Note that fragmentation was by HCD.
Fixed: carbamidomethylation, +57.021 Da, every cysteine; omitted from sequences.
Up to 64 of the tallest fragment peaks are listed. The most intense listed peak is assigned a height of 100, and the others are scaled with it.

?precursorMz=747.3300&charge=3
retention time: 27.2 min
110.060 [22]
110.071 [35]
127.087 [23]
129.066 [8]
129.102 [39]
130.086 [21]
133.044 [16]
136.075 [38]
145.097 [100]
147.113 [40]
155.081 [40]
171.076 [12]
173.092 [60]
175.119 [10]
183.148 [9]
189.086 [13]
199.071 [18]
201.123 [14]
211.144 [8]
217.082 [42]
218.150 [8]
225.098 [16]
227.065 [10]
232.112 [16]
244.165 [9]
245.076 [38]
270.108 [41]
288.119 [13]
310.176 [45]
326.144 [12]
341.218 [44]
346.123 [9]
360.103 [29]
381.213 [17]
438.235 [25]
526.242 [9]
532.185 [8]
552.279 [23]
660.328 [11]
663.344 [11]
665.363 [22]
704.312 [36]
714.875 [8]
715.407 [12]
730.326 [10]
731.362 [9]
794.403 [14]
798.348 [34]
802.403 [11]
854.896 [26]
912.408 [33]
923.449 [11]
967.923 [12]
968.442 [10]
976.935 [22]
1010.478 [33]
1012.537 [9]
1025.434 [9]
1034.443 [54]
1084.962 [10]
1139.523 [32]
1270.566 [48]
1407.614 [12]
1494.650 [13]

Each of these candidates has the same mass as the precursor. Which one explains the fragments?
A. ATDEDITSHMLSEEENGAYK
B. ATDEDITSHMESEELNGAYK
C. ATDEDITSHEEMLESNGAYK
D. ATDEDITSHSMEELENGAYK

B, which is ATDEDITSHMESEELNGAYK. b and y ion matches: 19 for A, 23 for B, 18 for C and 20 for D.

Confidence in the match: 0.99
Identified fragments: 147.113 is y1, 310.176 is y2, 381.213 is y3, 438.235 is y4, 552.279 is y5, 665.363 is y6, 794.403 is y7, 923.449 is y8, 1010.478 is y9, 1139.523 is y10, 1270.566 is y11, 1407.614 is y12, 704.312 is y12²⁺, 1494.650 is y13, 798.348 is y14²⁺, 854.896 is y15²⁺, 912.408 is y16²⁺, 976.935 is y17²⁺, 1034.443 is y18²⁺, 1084.962 is y19²⁺, 173.092 is b2, 288.119 is b3, 532.185 is b5, 129.102 is y1-H2O, 130.086 is y1-NH3, 967.923 is y17-H2O²⁺, 1025.434 is y18-H2O²⁺, 155.081 is b2-H2O, 270.108 is b3-H2O, 145.097 is a2, 129.066 is internal GA, 171.076 is internal TS-H2O, 189.086 is internal TS, 199.071 is internal TD-H2O, 217.082 is internal TD, 225.098 is internal SH, 227.065 is internal DE-H2O, 245.076 is internal DE, 326.144 is internal TSH, 346.123 is internal TDE, 360.103 is internal DED, 110.071 is immonium H, 136.075 is immonium Y